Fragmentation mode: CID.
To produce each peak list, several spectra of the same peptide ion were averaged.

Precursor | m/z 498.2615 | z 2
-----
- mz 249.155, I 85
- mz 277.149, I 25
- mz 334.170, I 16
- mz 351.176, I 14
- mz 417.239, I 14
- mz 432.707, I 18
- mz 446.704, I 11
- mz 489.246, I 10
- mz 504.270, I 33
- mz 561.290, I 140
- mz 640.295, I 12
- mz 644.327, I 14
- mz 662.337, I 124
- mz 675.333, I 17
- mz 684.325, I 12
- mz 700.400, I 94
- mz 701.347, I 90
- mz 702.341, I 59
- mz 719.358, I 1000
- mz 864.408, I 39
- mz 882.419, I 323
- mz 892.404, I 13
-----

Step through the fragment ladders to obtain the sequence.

The precursor has m/z 498.2615 and charge 2+, which gives a neutral mass of 994.508 Da.

The y ions, taken from the C-terminus, build up from water plus a proton (19.018):
y(n) 417.239: +398.221 = an unresolved gap
y(n) 504.270: +87.031 = S
y(n) 561.290: +57.020 = G
y(n) 662.337: +101.047 = T
y(n) 719.358: +57.021 = G
y(n) 882.419: +163.061 = Y
From the last y ion up to MH+: 113.10 = L/I

With a proton (1.007) as the starting point, the b ladder from the N-terminus reads:
b2 277.149: +276.142 = a gap (could be L/I + Y, in either order)
b3 334.170: +57.021 = G

Putting the steps together: LYGTGS[gap 398.221]. This is not a full sequence. Leu and Ile weigh the same, so both are written L.

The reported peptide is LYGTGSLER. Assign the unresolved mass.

398.221: LER, 398.228 by calculation
Total: 994.508 Da calculated, 994.508 Da from the precursor.

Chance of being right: 0.99
Matched peaks: y7 at 719.358; y8 at 882.419; y5 at 561.290; y6 at 662.337; y7-H2O at 701.347; a2 at 249.155; y7-H2O M+1 at 702.341; y8-H2O at 864.408; y4 at 504.270; b2 at 277.149; y8-H2O(2+) at 432.707; b3 at 334.170; y3 at 417.239; y7-H2O(2+) at 351.176; y6-H2O at 644.327; parent-H2O(2+) at 489.246